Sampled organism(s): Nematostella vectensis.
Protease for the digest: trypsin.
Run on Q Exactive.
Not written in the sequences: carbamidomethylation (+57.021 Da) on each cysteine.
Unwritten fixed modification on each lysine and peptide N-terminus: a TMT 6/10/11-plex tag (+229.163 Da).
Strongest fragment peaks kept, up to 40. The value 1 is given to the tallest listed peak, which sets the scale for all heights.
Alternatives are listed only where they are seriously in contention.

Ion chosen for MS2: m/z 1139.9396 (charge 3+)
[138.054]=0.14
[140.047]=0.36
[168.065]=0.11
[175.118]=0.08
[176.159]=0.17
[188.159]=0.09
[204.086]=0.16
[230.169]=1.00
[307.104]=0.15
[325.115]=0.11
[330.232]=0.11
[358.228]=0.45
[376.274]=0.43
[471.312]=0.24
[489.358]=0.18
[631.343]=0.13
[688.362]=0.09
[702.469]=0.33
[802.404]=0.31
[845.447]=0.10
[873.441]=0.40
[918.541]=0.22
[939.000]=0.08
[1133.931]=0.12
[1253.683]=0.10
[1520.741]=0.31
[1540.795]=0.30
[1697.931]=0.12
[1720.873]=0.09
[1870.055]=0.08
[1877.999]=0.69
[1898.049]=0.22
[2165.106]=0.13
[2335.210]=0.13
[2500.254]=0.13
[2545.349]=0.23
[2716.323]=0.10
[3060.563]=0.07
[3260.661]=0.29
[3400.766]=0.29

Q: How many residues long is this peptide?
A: 25 residues long.

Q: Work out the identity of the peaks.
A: 230.169 tag ion, 330.232 a1, 358.228 b1, 376.274 y1, 471.312 b2, 489.358 y2, 631.343 b3, 688.362 b4, 702.469 y4, 802.404 b5, 845.447 a6, 873.441 b6, 918.541 y6, 1133.931 precursor-H2O³⁺, 1253.683 b10, 1520.741 y11, 1540.795 b13, 1870.055 a14, 1877.999 y12, 1898.049 b14, 2165.106 y15, 2335.210 y17, 2500.254 b19, 2545.349 y19, 2716.323 b21, 3060.563 y24

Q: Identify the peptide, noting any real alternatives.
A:
1. QICGNAPIGLTADKPCETDTDNVLK - near certain

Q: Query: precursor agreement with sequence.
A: Since the calculated m/z is 1139.9369, the error works out to +2.4 ppm.

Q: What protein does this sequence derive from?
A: SUEL-type lectin domain-containing protein (NEMVEDRAFT_v1g199302, A7RMJ1), residues 1164 to 1188.

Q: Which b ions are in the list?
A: b1, b2, b3, b4, b5, b6, b10, b13, b14, b19 and b21.

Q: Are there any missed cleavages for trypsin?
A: No missed sites.